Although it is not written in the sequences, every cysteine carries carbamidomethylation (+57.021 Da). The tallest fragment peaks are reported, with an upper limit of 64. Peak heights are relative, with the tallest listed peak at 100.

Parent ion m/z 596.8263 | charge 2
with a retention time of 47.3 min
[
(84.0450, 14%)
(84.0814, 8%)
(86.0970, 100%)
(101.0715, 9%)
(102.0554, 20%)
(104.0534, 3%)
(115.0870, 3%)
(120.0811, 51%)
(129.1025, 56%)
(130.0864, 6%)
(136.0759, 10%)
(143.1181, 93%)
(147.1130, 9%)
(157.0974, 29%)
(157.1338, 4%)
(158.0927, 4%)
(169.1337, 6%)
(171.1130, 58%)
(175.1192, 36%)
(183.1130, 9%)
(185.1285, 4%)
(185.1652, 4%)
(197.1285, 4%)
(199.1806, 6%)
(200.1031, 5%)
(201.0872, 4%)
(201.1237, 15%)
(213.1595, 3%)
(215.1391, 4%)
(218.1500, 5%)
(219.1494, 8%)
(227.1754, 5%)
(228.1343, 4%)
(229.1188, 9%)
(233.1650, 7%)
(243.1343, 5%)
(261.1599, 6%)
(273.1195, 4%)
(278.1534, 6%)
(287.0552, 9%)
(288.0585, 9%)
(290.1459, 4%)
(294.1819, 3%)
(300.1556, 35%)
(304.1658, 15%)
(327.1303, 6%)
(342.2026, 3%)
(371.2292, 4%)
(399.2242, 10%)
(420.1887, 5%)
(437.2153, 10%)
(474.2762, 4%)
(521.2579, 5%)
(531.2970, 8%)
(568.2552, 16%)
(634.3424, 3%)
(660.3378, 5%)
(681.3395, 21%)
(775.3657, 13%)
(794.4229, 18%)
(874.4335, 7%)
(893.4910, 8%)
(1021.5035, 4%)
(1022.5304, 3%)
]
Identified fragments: {"84.05": "E-H2O immonium", "86.10": "L/I immonium", "102.06": "E immonium", "104.05": "M immonium", "120.08": "F immonium", "143.12": "a2", "158.09": "y1-NH3", "171.11": "b2", "175.12": "y1", "185.17": "int(VI-CO)", "199.18": "int(IL-CO)", "201.12": "int(EV-CO)", "213.16": "int(VI)", "215.14": "int(IE-CO)", "227.18": "int(IL)", "229.12": "int(EV)", "243.13": "int(IE)", "273.12": "y2-NH3", "290.15": "y2", "300.16": "b3", "342.20": "int(IEV)", "371.23": "a4", "399.22": "b4", "420.19": "y3-NH3", "437.22": "y3", "568.26": "y4", "681.34": "y5", "794.42": "y6", "893.49": "y7", "1022.53": "y8"}
Best match: GIEVILMFDR [very strong]
Formula: C54H89N13O15S
Calculated mass: 1191.6322 Da
Mass error: +4.9 ppm
Backbone bonds with an ion: 8 of 9
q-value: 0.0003
Organism: Vibrio anguillarum
Observed mass: 1191.638 Da
Stretches of unproven order: G1-I2

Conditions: Sample organism: Vibrio anguillarum. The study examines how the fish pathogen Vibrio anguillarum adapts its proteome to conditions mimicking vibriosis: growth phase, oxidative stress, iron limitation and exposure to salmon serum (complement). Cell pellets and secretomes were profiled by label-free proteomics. Cultures in LB with 2% salt (LBs20) at 25°C harvested at several OD600 values or grown in M9va with salmon serum; pellet and secretome separated, bead homogenization, TCA precipitation, trypsin digestion, nanoLC-MS/MS on Ultimate 3000 with Q Exactive. enzyme=trypsin. Acquisition: HCD on Q Exactive.